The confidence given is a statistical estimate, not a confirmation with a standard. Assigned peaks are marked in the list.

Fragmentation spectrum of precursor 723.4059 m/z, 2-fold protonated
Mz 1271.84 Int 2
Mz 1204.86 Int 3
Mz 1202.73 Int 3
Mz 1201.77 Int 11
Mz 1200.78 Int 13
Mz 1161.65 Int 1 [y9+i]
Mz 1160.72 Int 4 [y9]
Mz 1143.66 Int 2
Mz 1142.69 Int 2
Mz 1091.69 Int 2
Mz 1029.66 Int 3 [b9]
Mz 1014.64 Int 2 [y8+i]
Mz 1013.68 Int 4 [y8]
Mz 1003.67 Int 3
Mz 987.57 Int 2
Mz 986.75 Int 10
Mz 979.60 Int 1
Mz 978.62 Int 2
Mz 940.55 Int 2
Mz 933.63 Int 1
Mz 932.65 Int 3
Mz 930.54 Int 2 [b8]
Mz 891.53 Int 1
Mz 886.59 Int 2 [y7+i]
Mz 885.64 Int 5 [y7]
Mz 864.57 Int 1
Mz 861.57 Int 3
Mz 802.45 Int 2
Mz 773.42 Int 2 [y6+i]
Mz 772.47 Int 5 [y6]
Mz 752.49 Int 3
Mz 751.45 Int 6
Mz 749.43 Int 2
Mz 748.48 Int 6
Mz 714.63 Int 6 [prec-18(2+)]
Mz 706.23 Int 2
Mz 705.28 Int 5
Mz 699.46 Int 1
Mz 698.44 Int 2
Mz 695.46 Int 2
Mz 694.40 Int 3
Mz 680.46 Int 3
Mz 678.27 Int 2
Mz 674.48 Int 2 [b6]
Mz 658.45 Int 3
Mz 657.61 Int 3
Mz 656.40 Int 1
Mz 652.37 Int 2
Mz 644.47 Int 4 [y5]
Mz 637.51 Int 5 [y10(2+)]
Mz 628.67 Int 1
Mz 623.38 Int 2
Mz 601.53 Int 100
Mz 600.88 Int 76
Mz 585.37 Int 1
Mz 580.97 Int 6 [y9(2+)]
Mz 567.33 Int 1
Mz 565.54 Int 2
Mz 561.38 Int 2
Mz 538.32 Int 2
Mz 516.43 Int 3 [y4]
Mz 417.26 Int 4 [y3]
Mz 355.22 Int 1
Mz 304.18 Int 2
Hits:
- TAIFQLQQVLER - good, 90%
PTMs: none; Monoisotopic mass: 1444.8038 Da; Precursor error: -4.5 ppm; From protein: Dynamin-related GTPase (CHLRE_02g079550v5, A0A2K3E0G2); Residues: 674-685; Species: Chlamydomonas reinhardtii; Order not shown by the fragments: T1-A2, L10-R12

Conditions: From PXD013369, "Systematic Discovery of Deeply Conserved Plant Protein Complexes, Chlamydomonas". The biological source of the sample is Chlamydomonas reinhardtii. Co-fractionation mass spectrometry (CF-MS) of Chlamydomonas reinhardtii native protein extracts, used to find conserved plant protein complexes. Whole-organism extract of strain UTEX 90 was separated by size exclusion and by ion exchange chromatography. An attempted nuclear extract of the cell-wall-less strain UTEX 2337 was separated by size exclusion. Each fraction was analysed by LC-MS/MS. The sample: run type: fraction series; strain: UTEX 2337 (cell wall-less); material: whole cells; extract: nuclear extract (CelLytic PN kit); method: size exclusion fractionation (BioSep-SEC-s4000), Orbitrap Fusion; fraction: 27. The proteins underwent trypsin digestion. Fragment tolerance: 0.5 m/z.